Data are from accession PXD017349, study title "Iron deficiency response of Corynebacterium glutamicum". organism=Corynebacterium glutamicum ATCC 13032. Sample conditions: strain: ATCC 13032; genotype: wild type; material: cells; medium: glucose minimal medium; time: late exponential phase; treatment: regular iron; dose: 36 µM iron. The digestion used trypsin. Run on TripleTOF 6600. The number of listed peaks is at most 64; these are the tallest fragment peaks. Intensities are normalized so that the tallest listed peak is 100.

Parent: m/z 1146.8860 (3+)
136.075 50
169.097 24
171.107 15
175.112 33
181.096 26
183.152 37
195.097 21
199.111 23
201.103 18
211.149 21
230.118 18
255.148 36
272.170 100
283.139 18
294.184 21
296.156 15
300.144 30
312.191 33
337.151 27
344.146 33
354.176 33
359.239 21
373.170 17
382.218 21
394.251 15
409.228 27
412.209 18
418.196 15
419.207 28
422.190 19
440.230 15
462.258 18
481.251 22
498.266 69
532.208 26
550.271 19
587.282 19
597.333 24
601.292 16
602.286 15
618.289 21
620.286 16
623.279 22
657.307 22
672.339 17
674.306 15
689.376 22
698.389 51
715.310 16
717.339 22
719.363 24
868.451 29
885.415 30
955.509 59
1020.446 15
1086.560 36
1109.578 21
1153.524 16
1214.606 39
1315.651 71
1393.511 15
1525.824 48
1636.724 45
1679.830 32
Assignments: 136.08 (immonium Y); 255.15 (a3+); 272.17 (y2+); 283.14 (b3+); 312.19 (internal-TPI); 337.15 (b4-NH3+); 354.18 (b4+); 498.27 (y4+); 597.33 (y5+); 698.39 (y6+); 955.51 (y9+); 1086.56 (y10+); 1214.61 (y11+); 1315.65 (y12+)
Match: ANPAMFNGVMAEYYGVPTPITQMSGITVPEPR
How sure: 90%
Could also be: none in contention
Modified residues: none; Formula: C153H236N38O46S3; Precursor error: -2.8 ppm; Share of listed intensity explained: 37%; Bonds covered: 10 of 31; Protein's organism: Corynebacterium glutamicum; Observed mass: 3437.636 Da